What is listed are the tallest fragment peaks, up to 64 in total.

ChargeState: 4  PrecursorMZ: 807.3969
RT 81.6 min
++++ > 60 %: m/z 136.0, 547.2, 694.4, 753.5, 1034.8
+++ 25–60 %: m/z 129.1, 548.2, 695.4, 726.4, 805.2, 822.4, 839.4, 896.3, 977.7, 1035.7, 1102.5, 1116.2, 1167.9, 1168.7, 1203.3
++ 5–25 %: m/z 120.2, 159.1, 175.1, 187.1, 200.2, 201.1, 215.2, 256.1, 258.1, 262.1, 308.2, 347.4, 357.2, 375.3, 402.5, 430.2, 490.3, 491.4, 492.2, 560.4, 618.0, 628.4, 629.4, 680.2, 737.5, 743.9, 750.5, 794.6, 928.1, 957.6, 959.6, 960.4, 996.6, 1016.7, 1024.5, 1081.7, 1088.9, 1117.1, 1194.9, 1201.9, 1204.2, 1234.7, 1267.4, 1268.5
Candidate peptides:
1) GVVYLGHLPSTLSESHIYNYCAQFGDISR (0.99)
Formula: C145H216N38O44S; Explained intensity: 59%; From protein: MKI67 FHA domain-interacting nucleolar phosphoprotein (Nifk, Q91VE6); Residues: 47-75; Stretches of unproven order: G1-V2, Y4-H7, L8-S10, T11-H16
Annotated peaks: 175.1 = y1+ | 262.1 = y2+ | 375.3 = y3+ | 490.3 = y4+ | 547.2 = y5+ | 694.4 = y6+ | 822.4 = y7+ | 996.6 = y9+ | 1102.5 = y19++ | 1024.5 = y27+++ | 256.1 = b3+ | 726.4 = b7+ | 560.4 = b16+++ | 896.3 = b17++ | 977.7 = b18++ | 1034.8 = b19++ | 1116.2 = b20++ | 1167.9 = b21++ | 1203.3 = b22++ | 1267.4 = b23++ | 357.2 = y3-H2O+ | 129.1 = a2+ | 839.4 = b16++ or b8+ | 120.2 = imm. F | 136.0 = imm. Y | 548.2 = y5+ M+1 | 695.4 = y6+ M+1

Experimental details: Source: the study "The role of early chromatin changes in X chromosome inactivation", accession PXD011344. The analysed material came from Mus musculus. Sample conditions: strain: TX1072 female embryonic stem cell line or derived clone; material: embryonic stem cell nuclear extract; extract: anti-FLAG immunoprecipitation, on-bead digest. The proteins had been digested by trypsin. Instrument: Orbitrap Fusion; fragmentation: HCD. The fragment scans are low resolution (about ±0.5 m/z).